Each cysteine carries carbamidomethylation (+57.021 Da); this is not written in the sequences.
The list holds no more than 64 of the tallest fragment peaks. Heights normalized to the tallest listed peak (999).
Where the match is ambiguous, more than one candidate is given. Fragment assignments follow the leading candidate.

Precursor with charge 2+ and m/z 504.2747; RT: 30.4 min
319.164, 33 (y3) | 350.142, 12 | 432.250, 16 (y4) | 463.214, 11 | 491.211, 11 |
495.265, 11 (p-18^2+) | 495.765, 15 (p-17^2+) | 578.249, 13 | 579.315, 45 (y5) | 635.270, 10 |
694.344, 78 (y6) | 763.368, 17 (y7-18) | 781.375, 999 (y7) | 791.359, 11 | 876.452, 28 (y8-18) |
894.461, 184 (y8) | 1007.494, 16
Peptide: LISDFLDGK
Reliability: 0.99
Mods: none | Calculated mass: 1006.5335 Da | Error: +1.3 ppm | Intensity explained: 94% | Cleavages seen: 6 of 8 | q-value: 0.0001 | Measured neutral mass: 1006.535 Da | Order not fixed by the main ion series: D7-K9

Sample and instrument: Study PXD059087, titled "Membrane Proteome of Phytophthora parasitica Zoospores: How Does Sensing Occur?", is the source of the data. Sample from Phytophthora nicotianae. Experimental condition: material: zoospore flagella membrane fraction; time: zoospore stage; medium: V8 liquid medium, then 2% water agar for 7 days, zoospores released in water; extract: membrane-enriched (Mem-PER), SDS-PAGE gel band in-gel tryptic digest. The digestion used trypsin. Measurements were performed with timsTOF Pro as the instrument.